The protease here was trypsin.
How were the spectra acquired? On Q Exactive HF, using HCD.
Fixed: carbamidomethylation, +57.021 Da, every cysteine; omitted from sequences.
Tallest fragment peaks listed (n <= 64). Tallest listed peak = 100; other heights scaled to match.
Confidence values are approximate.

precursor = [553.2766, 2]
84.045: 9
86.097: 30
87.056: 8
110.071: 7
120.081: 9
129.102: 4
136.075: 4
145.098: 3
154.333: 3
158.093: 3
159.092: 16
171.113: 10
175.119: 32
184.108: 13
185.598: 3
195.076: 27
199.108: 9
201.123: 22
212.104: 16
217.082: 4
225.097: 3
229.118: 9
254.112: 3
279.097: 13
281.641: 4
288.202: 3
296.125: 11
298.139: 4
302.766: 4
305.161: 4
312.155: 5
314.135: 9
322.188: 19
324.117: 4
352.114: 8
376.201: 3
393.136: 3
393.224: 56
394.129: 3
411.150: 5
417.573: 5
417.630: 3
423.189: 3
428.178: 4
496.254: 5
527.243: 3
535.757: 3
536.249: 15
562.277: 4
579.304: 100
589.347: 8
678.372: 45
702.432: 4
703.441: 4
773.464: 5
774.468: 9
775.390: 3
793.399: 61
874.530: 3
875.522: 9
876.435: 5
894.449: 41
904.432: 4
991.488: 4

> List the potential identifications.
NPTDVWAFR
Confidence in the match: firm

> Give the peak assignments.
y1 = 175.12 | y2 = 322.19 | y3 = 393.22 | y4 = 579.30 | y5 = 678.37 | y6 = 793.40 | y7 = 894.45 | y8(2+) = 496.25 | b2 = 212.10 | b4 = 428.18 | b5 = 527.24 | y1-NH3 = 158.09 | y2-NH3 = 305.16 | y3-NH3 = 376.20 | y4-NH3 = 562.28 | y4-NH3(2+) = 281.64 | y6-H2O = 775.39 | y7-H2O = 876.44 | b2-NH3 = 195.08 | b3-NH3 = 296.13 | b4-NH3 = 411.15 | a1 = 87.06 | a2 = 184.11 | PT-CO internal = 171.11 | PT internal = 199.11 | TD internal = 217.08 | PTD internal = 314.14 | Imm-F = 120.08 | Imm-W = 159.09

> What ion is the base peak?
m/z 579.304 is labelled y4, which refers to the last 4 residues (WAFR), charge 1+.

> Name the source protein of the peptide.
GEO07291p1 (Obp99c, Q9VAI9), residues 113 to 121.

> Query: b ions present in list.
b2, b4 and b5.

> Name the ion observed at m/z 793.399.
m/z 793.399, ion y6, the last 6 residues (DVWAFR), charge 1+.